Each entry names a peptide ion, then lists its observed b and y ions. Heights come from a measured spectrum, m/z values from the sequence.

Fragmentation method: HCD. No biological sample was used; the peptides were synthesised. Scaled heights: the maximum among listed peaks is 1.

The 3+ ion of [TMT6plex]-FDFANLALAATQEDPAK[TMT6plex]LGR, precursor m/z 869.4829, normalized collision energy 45
175.119:0.11 [y1] 232.140:0.04 [y2] 345.224:0.05 [y3] 377.239:0.10 [b1] 387.263:0.01 [y5^2] 435.790:0.38 [y6^2]
492.266:0.50 [b2] 639.334:0.34 [b3] 702.482:0.02 [y4] 710.371:0.36 [b4] 773.519:0.02 [y5] 824.414:1.00 [b5]
870.572:0.69 [y6] 937.498:0.23 [b6] 985.599:0.03 [y7] 1008.535:0.24 [b7] 1114.642:0.02 [y8] 1121.619:0.04 [b8]
1192.656:0.02 [b9] 1242.700:0.01 [y9] 1343.748:0.02 [y10] 1414.785:0.02 [y11] 1485.822:0.02 [y12]

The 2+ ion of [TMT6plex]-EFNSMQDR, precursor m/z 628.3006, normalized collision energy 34
175.119:1.00 [y1] 290.146:0.04 [y2] 359.213:0.27 [b1] 418.204:0.02 [y3] 506.281:0.09 [b2] 549.245:0.03 [y4]
620.324:0.18 [b3] 636.277:0.06 [y5] 707.356:0.21 [b4] 750.320:0.05 [y6] 838.397:0.13 [b5] 897.388:0.13 [y7]
966.455:0.06 [b6] 1081.482:0.25 [b7]

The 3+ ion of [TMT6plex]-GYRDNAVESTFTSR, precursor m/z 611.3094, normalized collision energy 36
175.119:0.07 [y1] 262.151:0.01 [y2] 287.192:0.01 [b1] 303.682:0.01 [b3^2] 361.195:0.06 [b4^2] 363.199:0.02 [y3]
414.198:0.01 [y7^2] 418.217:0.02 [b5^2] 450.255:0.01 [b2] 453.735:0.02 [b6^2] 503.269:0.03 [b7^2] 510.267:0.02 [y4]
567.791:0.05 [b8^2] 611.307:1.00 [b9^2] 661.831:0.07 [b10^2] 691.837:0.01 [y12^2] 698.347:0.08 [y6] 721.383:0.02 [b4]
735.365:0.03 [b11^2] 773.368:0.01 [y13^2] 785.889:0.02 [b12^2] 827.389:0.10 [y7] 829.405:0.04 [b13^2] 835.426:0.01 [b5]
906.463:0.01 [b6] 926.458:0.04 [y8] 997.495:0.02 [y9] 1005.531:0.01 [b7] 1111.538:0.02 [y10] 1134.574:0.01 [b8]
1221.606:0.01 [b9] 1226.565:0.01 [y11] 1322.654:0.01 [b10] 1469.722:0.01 [b11]

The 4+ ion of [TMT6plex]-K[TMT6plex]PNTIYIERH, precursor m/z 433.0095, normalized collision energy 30
156.077:0.03 [y1] 277.656:0.03 [y4^2] 294.218:0.13 [b1^2] 312.178:0.04 [y2] 359.188:0.07 [y5^2] 399.766:0.36 [b3^2]
441.220:0.16 [y3] 450.289:1.00 [b4^2] 506.831:0.30 [b5^2] 525.320:0.01 [b9^3] 554.305:0.22 [y4] 587.428:0.02 [b1]
588.363:0.10 [b6^2] 717.368:0.44 [y5] 830.452:0.01 [y6]

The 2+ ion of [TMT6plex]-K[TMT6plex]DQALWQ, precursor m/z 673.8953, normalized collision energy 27
147.076:0.13 [y1] 333.156:0.22 [y2] 446.240:0.02 [y3] 451.279:0.16 [b4^2] 507.821:0.73 [b5^2] 600.861:1.00 [b6^2]
645.336:0.04 [y5] 702.455:0.12 [b2] 830.514:0.02 [b3] 901.551:0.04 [b4] 1014.635:0.13 [b5] 1200.714:0.04 [b6]

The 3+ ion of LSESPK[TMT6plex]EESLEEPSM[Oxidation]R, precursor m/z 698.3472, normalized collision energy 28
175.119:0.09 [y1] 201.123:0.53 [b2] 253.623:0.14 [y4^2] 330.166:0.21 [b3] 382.666:0.07 [y6^2] 417.198:0.44 [b4]
500.779:0.12 [b7^2] 506.239:1.00 [y4] 565.301:0.40 [b8^2] 608.817:0.18 [b9^2] 635.282:0.58 [y5] 665.359:0.11 [b10^2]
729.880:0.12 [b11^2] 764.324:0.91 [y6] 790.395:0.11 [y11^2] 794.401:0.14 [b12^2] 838.922:0.98 [y12^2] 877.408:0.40 [y7]
882.438:0.46 [y13^2] 946.959:0.14 [y14^2] 964.440:0.63 [y8] 990.475:0.16 [y15^2] 1093.483:0.14 [y9]

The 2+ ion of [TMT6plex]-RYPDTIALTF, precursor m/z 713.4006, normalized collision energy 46
166.086:0.49 [y1] 267.134:0.24 [y2] 386.271:0.37 [b1] 431.735:0.65 [b5^2] 488.277:0.31 [b6^2] 523.795:0.14 [b7^2]
549.335:0.08 [b2] 761.414:1.00 [b4] 862.462:0.43 [b5] 975.546:0.22 [b6] 1046.583:0.14 [b7]

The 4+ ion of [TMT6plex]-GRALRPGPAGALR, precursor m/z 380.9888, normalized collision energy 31
175.119:0.53 [y1] 222.150:0.22 [b2^2] 261.843:0.08 [b5^3] 287.192:0.03 [b1] 288.203:0.17 [y2] 292.679:0.17 [y6^2]
313.201:0.14 [b7^3] 314.211:0.06 [b4^2] 345.552:0.06 [b8^3] 359.240:0.14 [y3] 369.231:0.06 [b9^3] 388.238:0.19 [b10^3]
392.261:0.06 [b5^2] 411.917:0.42 [b11^3] 412.255:0.36 [y12^3] 416.262:1.00 [y4] 449.612:0.17 [b12^3] 469.298:0.03 [b7^2]
487.299:0.75 [y5] 504.309:0.11 [y10^2] 539.828:0.22 [y11^2] 581.854:0.19 [b10^2] 584.352:0.25 [y6] 617.372:0.31 [b11^2]
617.878:0.22 [y12^2] 641.373:0.14 [y7] 738.426:0.14 [y8]

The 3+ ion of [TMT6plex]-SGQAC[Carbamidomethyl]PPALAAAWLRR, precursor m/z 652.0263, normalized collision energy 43
175.119:0.73 [y1] 315.695:0.02 [y4^2] 317.202:0.13 [b1] 331.220:0.03 [y2] 374.224:0.16 [b2] 386.732:0.04 [y6^2]
422.251:0.05 [y7^2] 444.304:0.03 [y3] 478.793:0.05 [y8^2] 502.282:1.00 [b3] 514.312:0.02 [y9^2] 562.838:0.14 [y10^2]
573.319:0.95 [b4] 611.364:0.18 [y11^2] 630.383:0.04 [y4] 691.380:0.02 [y12^2] 701.421:0.04 [y5] 733.350:0.81 [b5]
772.458:0.06 [y6] 819.438:0.03 [y15^2] 830.403:0.01 [b6] 843.495:0.08 [y7] 890.480:0.02 [b15^2] 956.579:0.04 [y8]
998.493:0.04 [b8] 1027.616:0.04 [y9] 1124.669:0.07 [y10] 1221.721:0.04 [y11]

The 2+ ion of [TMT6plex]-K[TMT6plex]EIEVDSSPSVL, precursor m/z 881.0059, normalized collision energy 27
231.170:0.08 [y2] 318.202:0.02 [y3] 415.255:0.67 [y4] 502.287:0.07 [y5] 586.850:0.65 [b6^2] 589.319:0.03 [y6]
630.366:0.14 [b7^2] 673.882:0.72 [b8^2] 704.346:0.01 [y7] 716.471:0.03 [b2] 722.408:0.05 [b9^2] 765.924:0.78 [b10^2]
803.415:0.02 [y8] 815.459:1.00 [b11^2] 829.555:0.03 [b3] 958.597:0.04 [b4] 1057.666:0.05 [b5] 1172.693:0.08 [b6]
1259.725:0.05 [b7] 1346.757:0.23 [b8]

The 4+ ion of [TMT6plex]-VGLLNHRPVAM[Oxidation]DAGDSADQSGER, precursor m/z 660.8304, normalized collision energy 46
175.119:0.84 [y1] 181.095:0.03 [y3^2] 304.162:0.07 [y2] 329.239:0.32 [b1] 340.549:0.04 [b7^3] 361.183:0.28 [y3]
372.900:0.11 [b8^3] 386.260:0.65 [b2] 405.922:0.14 [b9^3] 429.601:0.13 [b10^3] 432.269:0.06 [b6^2] 448.215:0.57 [y4]
478.613:0.04 [b11^3] 499.344:1.00 [b3] 510.319:0.46 [b7^2] 516.955:0.05 [b12^3] 558.846:0.09 [b8^2] 576.274:0.91 [y5]
608.380:0.40 [b9^2] 612.428:0.41 [b4] 643.898:0.64 [b10^2] 691.301:0.60 [y6] 717.416:0.05 [b11^2] 726.471:0.50 [b5]
762.338:0.26 [y7] 774.930:0.13 [b12^2] 849.370:0.45 [y8] 863.530:0.16 [b6] 964.397:0.12 [y9] 1019.631:0.02 [b7]
1021.418:0.23 [y10] 1092.455:0.03 [y11] 1207.482:0.03 [y12]